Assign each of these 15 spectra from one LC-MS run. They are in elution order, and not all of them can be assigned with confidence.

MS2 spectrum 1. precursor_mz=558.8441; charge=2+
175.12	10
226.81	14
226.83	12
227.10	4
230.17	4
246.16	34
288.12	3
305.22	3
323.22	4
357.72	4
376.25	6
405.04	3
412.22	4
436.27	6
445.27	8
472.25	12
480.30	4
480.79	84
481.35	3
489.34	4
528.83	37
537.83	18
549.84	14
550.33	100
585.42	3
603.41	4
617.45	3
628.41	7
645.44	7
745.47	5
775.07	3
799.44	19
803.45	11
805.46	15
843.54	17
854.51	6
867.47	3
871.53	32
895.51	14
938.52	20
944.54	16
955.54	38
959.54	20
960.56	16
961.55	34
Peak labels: y1 = 175.12; y2 = 246.16; whole tag = 305.22; b1 = 376.25; b5^2+ = 436.27; y4 = 472.25; b2 = 489.34; precursor-H2O^2+ = 549.84; precursor-NH3^2+ = 550.33; b3-NH3 = 628.41; b3 = 645.44; a5 = 843.54; b5-NH3 = 854.51; b5 = 871.53
Peptide: (+304.21)-ALRPEAR - tentative, 55%; or anything else - tentative, 45%

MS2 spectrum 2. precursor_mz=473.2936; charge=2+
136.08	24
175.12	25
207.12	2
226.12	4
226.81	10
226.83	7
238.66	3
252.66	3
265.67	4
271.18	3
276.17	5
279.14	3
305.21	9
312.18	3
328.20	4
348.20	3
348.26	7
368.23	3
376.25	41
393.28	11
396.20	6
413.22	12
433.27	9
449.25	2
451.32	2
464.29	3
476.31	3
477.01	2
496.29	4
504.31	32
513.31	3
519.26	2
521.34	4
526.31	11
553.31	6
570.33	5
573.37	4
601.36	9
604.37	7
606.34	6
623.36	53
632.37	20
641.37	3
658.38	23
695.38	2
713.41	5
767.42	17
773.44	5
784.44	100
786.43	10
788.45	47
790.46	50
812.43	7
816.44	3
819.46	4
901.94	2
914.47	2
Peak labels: y1 = 175.12; internal GPA = 226.12; y2-NH3 = 271.18; whole tag = 305.21; y3-NH3 = 328.20; a1 = 348.26; b1 = 376.25; b2 = 433.27; precursor-H2O^2+ = 464.29; y5-NH3 = 496.29; y5 = 513.31; y6-NH3 = 553.31; y6 = 570.33; a4 = 573.37; b4 = 601.36; b5 = 658.38
Peptide: (+304.21)-AGPAGIR - leaning, 70%; or anything else - doubtful, 30%
Apparently also in the isolation window: (+304.21)-AQQYPLHTR [z=3] - y2 = 276.17; y3 = 413.22; b2 = 504.31; y4 = 526.31; y5 = 623.36; b3 = 632.37

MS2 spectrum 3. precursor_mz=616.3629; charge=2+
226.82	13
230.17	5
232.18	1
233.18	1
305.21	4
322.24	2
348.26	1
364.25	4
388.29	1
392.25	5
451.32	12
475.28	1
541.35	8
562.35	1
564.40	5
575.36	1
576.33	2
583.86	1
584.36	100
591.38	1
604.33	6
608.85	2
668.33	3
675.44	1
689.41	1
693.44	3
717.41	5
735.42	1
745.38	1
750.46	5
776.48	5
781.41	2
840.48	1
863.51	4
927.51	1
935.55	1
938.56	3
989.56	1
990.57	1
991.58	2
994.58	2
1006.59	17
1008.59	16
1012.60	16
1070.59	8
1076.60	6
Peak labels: whole tag = 305.21; y1 = 451.32; y2 = 564.40; b6 = 668.33; y3-H2O = 675.44; y3 = 693.44; b7 = 781.41
Peptide: (+42.01)-SNVPVELK(+304.21) - doubtful, 30%; or anything else - leaning, 70%

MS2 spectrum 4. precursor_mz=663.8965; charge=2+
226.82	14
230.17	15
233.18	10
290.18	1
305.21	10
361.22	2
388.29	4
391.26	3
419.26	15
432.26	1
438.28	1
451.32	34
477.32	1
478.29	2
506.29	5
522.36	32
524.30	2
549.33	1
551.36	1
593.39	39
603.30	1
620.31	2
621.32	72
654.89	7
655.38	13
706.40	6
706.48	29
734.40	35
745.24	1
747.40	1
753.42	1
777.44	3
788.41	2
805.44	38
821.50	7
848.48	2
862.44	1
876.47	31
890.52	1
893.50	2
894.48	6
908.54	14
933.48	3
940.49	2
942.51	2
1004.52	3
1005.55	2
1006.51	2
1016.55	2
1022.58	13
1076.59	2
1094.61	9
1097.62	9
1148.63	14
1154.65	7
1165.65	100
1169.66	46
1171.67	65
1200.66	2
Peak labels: whole tag = 305.21; a1 = 391.26; b1 = 419.26; y1 = 451.32; a2 = 478.29; b2 = 506.29; y2 = 522.36; y3 = 593.39; b3-H2O = 603.30; b3 = 621.32; precursor-H2O^2+ = 654.89; precursor-NH3^2+ = 655.38; a4 = 706.40; y4 = 706.48; b4 = 734.40; a5 = 777.44; b5-NH3 = 788.41; b5 = 805.44; y5 = 821.50; a6 = 848.48; b6 = 876.47; y6-H2O = 890.52; y6 = 908.54
Peptide: (+304.21)-NSDIAAK(+304.21) - confident, 99%

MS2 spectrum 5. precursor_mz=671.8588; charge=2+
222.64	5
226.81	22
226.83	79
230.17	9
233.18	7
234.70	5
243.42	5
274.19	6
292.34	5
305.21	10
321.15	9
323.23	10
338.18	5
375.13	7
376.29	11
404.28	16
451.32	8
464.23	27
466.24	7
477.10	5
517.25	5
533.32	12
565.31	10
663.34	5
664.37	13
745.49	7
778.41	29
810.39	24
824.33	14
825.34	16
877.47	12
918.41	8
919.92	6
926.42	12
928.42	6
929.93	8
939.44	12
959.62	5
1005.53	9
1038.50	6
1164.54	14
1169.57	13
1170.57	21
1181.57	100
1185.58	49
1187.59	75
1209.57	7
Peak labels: whole tag = 305.21; y2-NH3 = 321.15; y2 = 338.18; internal EMN = 375.13; a1 = 376.29; b1 = 404.28; y3 = 466.24; b2 = 533.32; y4 = 565.31; precursor-NH3^2+ = 663.34; b3 = 664.37; b4 = 778.41; y6 = 810.39; b5 = 877.47; y7 = 939.44; b6 = 1005.53
Peptide: (+304.21)-VEMNVQYR - confident, 99%

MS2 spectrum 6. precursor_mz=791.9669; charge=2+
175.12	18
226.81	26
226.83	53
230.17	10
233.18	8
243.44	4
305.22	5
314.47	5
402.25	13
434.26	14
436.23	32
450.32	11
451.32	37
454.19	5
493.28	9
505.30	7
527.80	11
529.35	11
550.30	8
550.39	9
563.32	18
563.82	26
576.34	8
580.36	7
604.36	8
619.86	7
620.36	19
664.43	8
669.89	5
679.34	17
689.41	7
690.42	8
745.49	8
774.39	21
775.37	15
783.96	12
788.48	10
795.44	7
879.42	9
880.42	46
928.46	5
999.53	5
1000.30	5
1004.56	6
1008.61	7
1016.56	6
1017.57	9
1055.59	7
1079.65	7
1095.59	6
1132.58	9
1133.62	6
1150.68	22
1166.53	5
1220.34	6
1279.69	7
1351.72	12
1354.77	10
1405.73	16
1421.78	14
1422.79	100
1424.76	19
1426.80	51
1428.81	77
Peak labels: y1 = 175.12; whole tag = 305.22; b1 = 434.26; b2 = 505.30; b7^2+ = 527.80; y5 = 529.35; b8^2+ = 563.32; b3 = 576.34; b9^2+ = 619.86; b4 = 689.41; b5 = 788.48; y7 = 795.44
Peptide: (+304.21)-EAALVHEALVAR - fairly confident, 90%

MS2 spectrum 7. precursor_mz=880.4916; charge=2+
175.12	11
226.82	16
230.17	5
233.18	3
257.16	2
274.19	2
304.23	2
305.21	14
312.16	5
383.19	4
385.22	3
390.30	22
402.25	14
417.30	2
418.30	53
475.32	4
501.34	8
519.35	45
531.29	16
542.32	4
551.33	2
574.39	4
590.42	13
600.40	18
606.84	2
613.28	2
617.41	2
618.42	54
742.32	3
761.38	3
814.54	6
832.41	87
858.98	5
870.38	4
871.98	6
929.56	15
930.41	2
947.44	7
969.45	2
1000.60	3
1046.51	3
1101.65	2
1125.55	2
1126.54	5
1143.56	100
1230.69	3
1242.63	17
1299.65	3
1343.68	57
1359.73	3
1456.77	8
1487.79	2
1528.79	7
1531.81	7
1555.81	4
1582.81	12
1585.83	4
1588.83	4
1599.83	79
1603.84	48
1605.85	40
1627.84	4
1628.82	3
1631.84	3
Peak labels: y1 = 175.12; y2-NH3 = 257.16; y2 = 274.19; whole tag = 305.21; y3-NH3 = 385.22; a1 = 390.30; y3 = 402.25; b1 = 418.30; b2-H2O = 501.34; b2 = 519.35; y4 = 531.29; a3 = 590.42; b3-H2O = 600.40; b3 = 618.42; y6 = 761.38; b5 = 814.54; y7 = 832.41; precursor-NH3^2+ = 871.98; y10-NH3 = 1125.55
Peptide: (+304.21)-ITVPVNATEEQVR - fairly confident, 90%

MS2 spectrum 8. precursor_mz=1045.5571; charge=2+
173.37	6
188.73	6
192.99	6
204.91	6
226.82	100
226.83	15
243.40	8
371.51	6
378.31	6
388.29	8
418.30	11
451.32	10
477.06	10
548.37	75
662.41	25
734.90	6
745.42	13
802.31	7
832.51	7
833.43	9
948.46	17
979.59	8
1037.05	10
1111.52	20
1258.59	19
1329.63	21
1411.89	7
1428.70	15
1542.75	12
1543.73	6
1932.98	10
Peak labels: b1 = 418.30; y1 = 451.32; y2 = 548.37; y3 = 662.41; y5 = 832.51; b5 = 833.43; b6 = 948.46; y6 = 979.59; precursor-NH3^2+ = 1037.05; b7 = 1111.52; b8 = 1258.59; b9 = 1329.63; b10 = 1428.70; b11 = 1542.75
Peptide: (+304.21)-LENGDDYFAVNPK(+304.21) - confident, 99%

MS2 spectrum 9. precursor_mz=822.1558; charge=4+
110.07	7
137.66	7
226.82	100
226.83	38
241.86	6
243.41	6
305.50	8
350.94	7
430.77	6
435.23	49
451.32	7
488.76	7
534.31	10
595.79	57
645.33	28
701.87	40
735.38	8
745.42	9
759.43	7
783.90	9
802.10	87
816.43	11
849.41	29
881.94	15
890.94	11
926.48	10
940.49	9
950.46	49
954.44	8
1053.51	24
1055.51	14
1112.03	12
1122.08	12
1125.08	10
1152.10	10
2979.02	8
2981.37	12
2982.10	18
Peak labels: H immonium = 110.07; y3 = 435.23; y4 = 534.31; b8^2+ = 595.79; b9^2+ = 645.33; b10^2+ = 701.87; y6 = 735.38; y7 = 849.41; b14-H2O^2+ = 881.94; b14^2+ = 890.94; b15^2+ = 940.49; y8 = 950.46; b6 = 954.44; b7 = 1053.51; b19^2+ = 1112.03
Peptide: (+304.21)-DYGNEAVHVLYGTGVDGGNITNSNVPYR - fairly confident, 90%

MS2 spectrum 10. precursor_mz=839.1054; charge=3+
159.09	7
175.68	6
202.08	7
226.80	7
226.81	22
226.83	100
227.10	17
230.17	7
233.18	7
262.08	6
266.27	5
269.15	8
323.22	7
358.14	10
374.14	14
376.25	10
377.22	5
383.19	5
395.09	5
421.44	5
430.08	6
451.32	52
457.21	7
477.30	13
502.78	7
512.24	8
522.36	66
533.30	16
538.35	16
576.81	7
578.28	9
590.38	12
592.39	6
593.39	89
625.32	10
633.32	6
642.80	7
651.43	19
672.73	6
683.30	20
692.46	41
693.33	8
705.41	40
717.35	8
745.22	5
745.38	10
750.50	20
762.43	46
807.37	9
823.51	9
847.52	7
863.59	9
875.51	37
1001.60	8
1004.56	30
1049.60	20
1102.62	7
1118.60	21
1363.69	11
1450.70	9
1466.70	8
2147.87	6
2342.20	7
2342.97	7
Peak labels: internal NS = 202.08; internal PE = 227.10; internal NM(+15.99) = 262.08; internal PEM = 358.14; b1 = 376.25; y1 = 451.32; internal PEMV = 457.21; b2 = 477.30; y2 = 522.36; b3 = 590.38; y3 = 593.39; y4 = 692.46; b4 = 705.41; b5 = 762.43; y5 = 823.51; a6 = 847.52; b6 = 875.51; b7 = 1004.56; y7 = 1049.60; b8 = 1118.60; b11 = 1466.70
Peptide: (+304.21)-ATIDGLENM(+15.99)NSPEMVAAK(+304.21) - fairly confident, 90%; or (+304.21)-ATIDGLENMNSPEM(+15.99)VAAK(+304.21) - doubtful, 10%

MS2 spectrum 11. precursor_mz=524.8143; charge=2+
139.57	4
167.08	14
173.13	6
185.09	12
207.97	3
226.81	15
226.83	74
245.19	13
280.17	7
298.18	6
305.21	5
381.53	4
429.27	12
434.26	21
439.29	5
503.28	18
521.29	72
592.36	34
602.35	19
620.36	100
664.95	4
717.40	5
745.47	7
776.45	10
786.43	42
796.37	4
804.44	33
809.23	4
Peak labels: internal PS-H2O = 167.08; internal PS = 185.09; y2 = 245.19; internal PSL-H2O = 280.17; internal PSL = 298.18; whole tag = 305.21; y4 = 429.27; b1 = 434.26; b2-H2O = 503.28; b2 = 521.29; a3 = 592.36; b3-H2O = 602.35; b3 = 620.36; b4 = 717.40; a5 = 776.45; b5-H2O = 786.43; b5 = 804.44
Peptide: (+304.21)-ESVPSLL - leaning, 80%; or anything else - doubtful, 20%

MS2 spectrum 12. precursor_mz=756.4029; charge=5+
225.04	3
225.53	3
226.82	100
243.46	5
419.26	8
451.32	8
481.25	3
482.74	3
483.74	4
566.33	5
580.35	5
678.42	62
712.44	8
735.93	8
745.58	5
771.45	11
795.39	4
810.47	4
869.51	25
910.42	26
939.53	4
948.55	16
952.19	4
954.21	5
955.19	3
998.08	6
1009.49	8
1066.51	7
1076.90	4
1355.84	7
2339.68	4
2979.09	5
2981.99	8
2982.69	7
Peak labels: b1 = 419.26; b2 = 566.33; y9^2+ = 678.42; y6 = 712.44; y10^2+ = 735.93; y11^2+ = 771.45; y13^2+ = 869.51; b5 = 910.42; y15^2+ = 948.55; y16^2+ = 998.08; b6 = 1009.49; b7 = 1066.51; y9 = 1355.84
Peptide: (+304.21)-NFNDDVGPYEQSLVGTPVADPNK(+304.21)PLEVVR - fairly confident, 90%

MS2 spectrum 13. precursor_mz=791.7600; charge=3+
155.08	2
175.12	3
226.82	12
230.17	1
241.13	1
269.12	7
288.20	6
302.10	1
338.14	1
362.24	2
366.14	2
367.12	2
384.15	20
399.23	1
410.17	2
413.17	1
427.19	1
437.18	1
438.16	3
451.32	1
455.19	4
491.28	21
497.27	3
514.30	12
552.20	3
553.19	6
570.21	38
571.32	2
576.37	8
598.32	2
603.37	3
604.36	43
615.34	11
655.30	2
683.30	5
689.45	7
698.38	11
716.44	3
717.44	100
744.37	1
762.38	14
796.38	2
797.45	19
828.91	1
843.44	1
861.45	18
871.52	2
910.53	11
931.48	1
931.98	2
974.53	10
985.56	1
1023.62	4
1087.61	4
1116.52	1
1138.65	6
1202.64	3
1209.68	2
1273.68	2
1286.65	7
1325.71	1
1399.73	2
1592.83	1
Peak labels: internal PG = 155.08; y1 = 175.12; internal PGN = 269.12; y2 = 288.20; internal DAD = 302.10; b1 = 362.24; internal PGND = 384.15; y3-H2O = 399.23; internal PGNDA = 455.19; b2 = 491.28; y4-NH3 = 497.27; y4 = 514.30; internal PGNDAD = 570.21; a3 = 576.37; y5-NH3 = 598.32; b3 = 604.36; y5 = 615.34; a4 = 689.45; y6-CH4SO = 698.38; b4 = 717.44; y6-H2O = 744.37; y6 = 762.38; y7-CH4SO = 797.45; y15^2+ = 828.91; y7-H2O = 843.44; y7 = 861.45; b6 = 871.52; y8-CH4SO = 910.53; y8 = 974.53; b7 = 985.56; y9-CH4SO = 1023.62; y9 = 1087.61; y10-CH4SO = 1138.65; y10 = 1202.64; y11-CH4SO = 1209.68; y11 = 1273.68; b10 = 1286.65; b11 = 1399.73; y15-CH4SO = 1592.83
Peptide: (+304.21)-GEILPGNDADLLVM(+15.99)TPELR - confident, 99%

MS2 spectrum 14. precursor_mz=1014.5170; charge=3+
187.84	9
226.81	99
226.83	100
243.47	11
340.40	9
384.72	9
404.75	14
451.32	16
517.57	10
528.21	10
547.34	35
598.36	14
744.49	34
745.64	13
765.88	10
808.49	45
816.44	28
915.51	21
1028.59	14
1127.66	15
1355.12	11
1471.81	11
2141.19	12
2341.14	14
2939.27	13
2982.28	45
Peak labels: y4^2+ = 404.75; y1 = 451.32; internal PDWE = 528.21; b2 = 547.34; y2 = 598.36; y4-CH4SO = 744.49; y4 = 808.49; b5 = 816.44; b6 = 915.51; b7 = 1028.59; b8 = 1127.66; y17 = 2341.14
Peptide: (+304.21)-IEPGDVLVTDM(+15.99)TDPDWEPIM(+15.99)K(+304.21) - fairly confident, 90%

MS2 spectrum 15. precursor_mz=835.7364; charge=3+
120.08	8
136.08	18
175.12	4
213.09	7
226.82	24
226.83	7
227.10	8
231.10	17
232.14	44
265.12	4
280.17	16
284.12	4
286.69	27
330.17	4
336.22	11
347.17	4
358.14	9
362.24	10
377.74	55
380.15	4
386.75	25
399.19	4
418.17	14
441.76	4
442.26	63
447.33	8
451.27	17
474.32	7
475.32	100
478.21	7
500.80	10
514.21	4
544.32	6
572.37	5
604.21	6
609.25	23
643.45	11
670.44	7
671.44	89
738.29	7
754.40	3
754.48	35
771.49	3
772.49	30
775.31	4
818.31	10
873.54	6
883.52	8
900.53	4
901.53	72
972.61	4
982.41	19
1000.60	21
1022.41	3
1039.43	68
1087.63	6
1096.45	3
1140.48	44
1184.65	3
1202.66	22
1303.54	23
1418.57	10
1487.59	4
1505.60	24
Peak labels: F immonium = 120.08; Y immonium = 136.08; y1 = 175.12; internal PE = 227.10; y4-NH3^2+ = 231.10; y2 = 232.14; internal YT = 265.12; internal VTE = 330.17; y3 = 347.17; internal PEM = 358.14; b1 = 362.24; internal DYT = 380.15; y7^2+ = 418.17; a2 = 447.33; b2 = 475.32; y4 = 478.21; b3 = 572.37; internal PEMMD = 604.21; y5 = 609.25; a4 = 643.45; b4 = 671.44; y6 = 738.29; b5-H2O = 754.48; b5 = 772.49; y7-NH3 = 818.31; a6 = 873.54; b6-H2O = 883.52; b6 = 901.53; a7 = 972.61; y8 = 982.41; b7 = 1000.60; y9-NH3 = 1022.41; y9 = 1039.43; b8 = 1087.63; y10 = 1140.48; b9-H2O = 1184.65; b9 = 1202.66; y11 = 1303.54; y12 = 1418.57; y13-H2O = 1487.59; y13 = 1505.60
Peptide: (+304.21)-GLPVTEVSDYTGFPEMMDGR - confident, 99%

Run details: Peptides were generated by digestion with trypsin. The instrument used was Orbitrap Fusion Lumos.